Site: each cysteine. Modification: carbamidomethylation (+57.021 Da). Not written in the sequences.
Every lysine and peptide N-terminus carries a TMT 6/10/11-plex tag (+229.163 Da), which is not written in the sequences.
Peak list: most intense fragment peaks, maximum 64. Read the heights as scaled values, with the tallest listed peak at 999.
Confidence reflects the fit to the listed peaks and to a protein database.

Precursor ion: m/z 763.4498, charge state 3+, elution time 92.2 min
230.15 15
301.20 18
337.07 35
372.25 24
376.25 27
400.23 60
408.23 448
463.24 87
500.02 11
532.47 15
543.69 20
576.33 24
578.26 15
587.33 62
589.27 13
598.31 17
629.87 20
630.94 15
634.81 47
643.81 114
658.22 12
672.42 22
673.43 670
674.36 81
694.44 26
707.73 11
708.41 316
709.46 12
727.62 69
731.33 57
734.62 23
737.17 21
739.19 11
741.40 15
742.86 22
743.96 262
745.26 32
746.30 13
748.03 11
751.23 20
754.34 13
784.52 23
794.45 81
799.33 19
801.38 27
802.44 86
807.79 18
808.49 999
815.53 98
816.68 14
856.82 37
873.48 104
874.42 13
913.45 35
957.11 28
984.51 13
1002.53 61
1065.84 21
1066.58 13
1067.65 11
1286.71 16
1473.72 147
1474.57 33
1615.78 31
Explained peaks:
- 808.49: b11++
- 673.43: y4
- 408.23: b3++
- 708.41: b9++
- 743.96: b10++
- 1473.72: y12
- 643.81: b8++
- 873.48: y6
- 815.53: b3
- 463.24: y2
- 802.44: y5
- 674.36: y4 iso1
- 1002.53: y7
- 634.81: b8-H2O++
- 856.82: b12++
- 913.45: b13++
- 1474.57: y12 iso1
- 1615.78: b11
- 957.11: b14++
- 376.25: y1
- 576.33: y3
- 784.52: y5-H2O
- 672.42: a2
- 543.69: b6++
- 1286.71: b8
- 816.68: b3 iso1
- 874.42: y6 iso1
Match: KIDPSSSLEAEPLSK
Posterior probability: 99%
Next best: none
Theoretical neutral mass: 2287.3244 Da
Cleavages seen: 9 of 14
Species: Homo sapiens

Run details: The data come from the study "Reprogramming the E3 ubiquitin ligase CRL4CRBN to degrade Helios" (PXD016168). Material from Homo sapiens was analysed. Experimental condition: run type: fraction series; strain: Jurkat; material: cells; health: T-cell acute lymphoblastic leukemia cell line; time: 4 hours; tmt channels: vehicle (DMSO) x3, ALV1 1 µM, ALV2 1 µM; fraction: 1. Protease: trypsin. Measured on Orbitrap Fusion Lumos (CID). Fragment m/z values are accurate only to about 0.5.